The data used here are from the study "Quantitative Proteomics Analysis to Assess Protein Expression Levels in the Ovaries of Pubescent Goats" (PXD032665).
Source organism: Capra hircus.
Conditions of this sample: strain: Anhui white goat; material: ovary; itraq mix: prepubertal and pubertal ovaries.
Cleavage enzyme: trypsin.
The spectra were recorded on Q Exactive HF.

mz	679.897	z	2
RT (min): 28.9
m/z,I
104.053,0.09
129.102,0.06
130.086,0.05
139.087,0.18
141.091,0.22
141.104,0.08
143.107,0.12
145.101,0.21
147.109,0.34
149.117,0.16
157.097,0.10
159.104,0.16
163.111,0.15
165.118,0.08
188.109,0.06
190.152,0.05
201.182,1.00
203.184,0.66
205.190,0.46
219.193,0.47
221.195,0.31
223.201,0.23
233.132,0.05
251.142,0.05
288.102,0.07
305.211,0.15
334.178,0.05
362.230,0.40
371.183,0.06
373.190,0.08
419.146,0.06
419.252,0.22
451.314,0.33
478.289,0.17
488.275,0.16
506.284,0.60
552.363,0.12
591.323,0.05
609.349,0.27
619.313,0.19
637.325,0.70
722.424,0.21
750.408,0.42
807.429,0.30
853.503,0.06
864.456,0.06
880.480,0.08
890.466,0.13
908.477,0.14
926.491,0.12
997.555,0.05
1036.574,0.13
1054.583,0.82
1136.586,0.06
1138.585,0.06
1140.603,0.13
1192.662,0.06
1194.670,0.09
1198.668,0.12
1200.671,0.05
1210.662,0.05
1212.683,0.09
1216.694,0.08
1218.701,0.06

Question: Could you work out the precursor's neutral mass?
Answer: Computed: 1357.779 Da. Method: (m/z − 1.00728) × 2.

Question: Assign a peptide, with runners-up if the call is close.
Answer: [+304.2054]-GGSMLGTK[+304.2054]
Assignment confidence: very high

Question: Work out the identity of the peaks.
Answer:
  104.053 Imm-M
  305.211 tag ion
  362.230 b1
  419.252 b2
  451.314 y1
  478.289 a3
  488.275 b3-H2O
  506.284 b3
  552.363 y2
  619.313 b4-H2O
  637.325 b4
  750.408 b5
  807.429 b6
  853.503 y5
  880.480 a7
  890.466 b7-H2O
  908.477 b7
  997.555 y7

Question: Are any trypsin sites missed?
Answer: Count: 0.